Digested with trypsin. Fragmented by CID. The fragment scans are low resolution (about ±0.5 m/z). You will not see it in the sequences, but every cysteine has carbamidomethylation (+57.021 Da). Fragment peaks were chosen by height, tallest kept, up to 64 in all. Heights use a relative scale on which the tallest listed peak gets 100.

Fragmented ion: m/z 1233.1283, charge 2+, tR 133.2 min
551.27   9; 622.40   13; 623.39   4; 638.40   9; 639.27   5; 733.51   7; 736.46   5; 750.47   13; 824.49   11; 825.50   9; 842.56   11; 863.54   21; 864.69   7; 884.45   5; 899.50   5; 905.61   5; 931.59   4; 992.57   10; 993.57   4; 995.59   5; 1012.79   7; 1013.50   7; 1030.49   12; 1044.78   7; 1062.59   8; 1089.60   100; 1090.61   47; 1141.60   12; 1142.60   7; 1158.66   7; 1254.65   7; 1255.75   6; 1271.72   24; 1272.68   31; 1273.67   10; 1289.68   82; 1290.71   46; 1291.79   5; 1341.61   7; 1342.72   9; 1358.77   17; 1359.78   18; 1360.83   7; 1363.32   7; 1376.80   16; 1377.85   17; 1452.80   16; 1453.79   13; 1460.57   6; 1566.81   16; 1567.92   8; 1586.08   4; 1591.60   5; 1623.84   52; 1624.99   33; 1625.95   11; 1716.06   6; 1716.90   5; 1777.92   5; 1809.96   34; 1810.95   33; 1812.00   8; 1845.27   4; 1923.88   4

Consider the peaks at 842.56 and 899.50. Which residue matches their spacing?
The match is glycine (G): gap 56.94, residue mass 57.02.

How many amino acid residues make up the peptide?
Length: 21 residues.

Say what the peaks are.
y9 1089.60, y11 or b11 1289.68, y14 1623.84, y9 M+1 1090.61, y15 1809.96, y14 M+1 1624.99, y15 M+1 1810.95, b11-NH3 or y11-NH3 1272.68, b11-H2O or y11-H2O 1271.72, y7 863.54, b12-NH3 1359.78, b12-H2O 1358.77, b12 M+1 1377.85, b12 1376.80, y12 1452.80, y13 1566.81, y12 M+1 1453.79, y5 622.40, y6 750.47, b7-H2O 824.49, b7 842.56, y8 992.57, y4 551.27, b6-H2O 638.40, y13 M+1 1567.92, y6-NH3 733.51, b12-NH3 M+1 1360.83, b9 1013.50, y7 M+1 864.69, b15 1716.06, b8 899.50, y15²⁺ 905.61, b15 M+1 1716.90, b9-H2O 995.59, y8 M+1 993.57, y5 M+1 623.39

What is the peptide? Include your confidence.
EVNLSIWGNYISPELQAQFEK
How sure: 0.99

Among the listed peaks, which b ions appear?
b7, b8, b9, b12 and b15.

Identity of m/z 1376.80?
That's b12 at m/z 1376.80, in other words the first 12 residues (EVNLSIWGNYIS), charge 1+.

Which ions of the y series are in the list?
y4, y5, y6, y7, y8, y9, y12, y13, y14 and y15.

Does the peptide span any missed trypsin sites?
Zero missed sites.